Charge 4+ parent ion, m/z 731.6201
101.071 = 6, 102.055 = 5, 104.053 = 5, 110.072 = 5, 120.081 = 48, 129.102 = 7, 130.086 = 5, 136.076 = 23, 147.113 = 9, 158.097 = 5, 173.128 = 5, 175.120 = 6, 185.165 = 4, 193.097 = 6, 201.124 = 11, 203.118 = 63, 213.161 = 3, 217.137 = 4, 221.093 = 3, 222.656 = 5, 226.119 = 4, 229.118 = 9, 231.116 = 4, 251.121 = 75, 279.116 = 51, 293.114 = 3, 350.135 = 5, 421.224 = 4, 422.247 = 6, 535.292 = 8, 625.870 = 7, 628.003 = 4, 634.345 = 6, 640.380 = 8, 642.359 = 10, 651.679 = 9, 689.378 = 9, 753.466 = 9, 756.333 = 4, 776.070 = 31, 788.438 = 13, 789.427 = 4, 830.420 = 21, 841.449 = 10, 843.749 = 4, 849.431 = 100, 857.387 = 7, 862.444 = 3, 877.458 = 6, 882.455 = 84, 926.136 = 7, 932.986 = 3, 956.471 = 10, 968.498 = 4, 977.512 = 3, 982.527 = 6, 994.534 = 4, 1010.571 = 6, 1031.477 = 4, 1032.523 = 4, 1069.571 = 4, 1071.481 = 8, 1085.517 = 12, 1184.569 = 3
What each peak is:
y1+ 175.120
y3++ 222.656
y7++ 422.247
y9+ 1069.571
y9++ 535.292
y11++ 642.359
y16+++ 628.003
y17+++ 651.679
y18+++ 689.378
y20+++ 776.070
y21+++ 830.420
y22+++ 849.431
y23+++ 882.455
y24+++ 926.136
b2+ 279.116
y16-NH3++ 932.986
y17-NH3++ 968.498
a2+ 251.121
internal-GY-CO 193.097
internal-DL-CO 201.124
internal-GY 221.093
internal-DL 229.118
internal-MV 231.116
internal-YE 293.114
internal-GYE 350.135
imm(Q) 101.071
imm(E) 102.055
imm(M) 104.053
imm(F) 120.081
imm(Y) 136.076
Ranked matches: {"FMVGYEMLAQAQRDLTPEQAAERLR": "99%"}
PTMs: none | Molecular formula: C126H203N37O39S2 | Theoretical neutral mass: 2922.4480 Da | Error: +1.1 ppm | Cleavages seen: 13 of 24 | From protein: Galactose-1-phosphate uridylyltransferase (GALT, P07902) | Location: 335-359 | Species: Homo sapiens

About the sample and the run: Origin (species): Homo sapiens. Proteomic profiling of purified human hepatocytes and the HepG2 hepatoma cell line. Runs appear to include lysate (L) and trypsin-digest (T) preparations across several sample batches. Sample conditions: method: Q Exactive, LC-MS/MS. Cleavage enzyme: trypsin. Fragmented by HCD.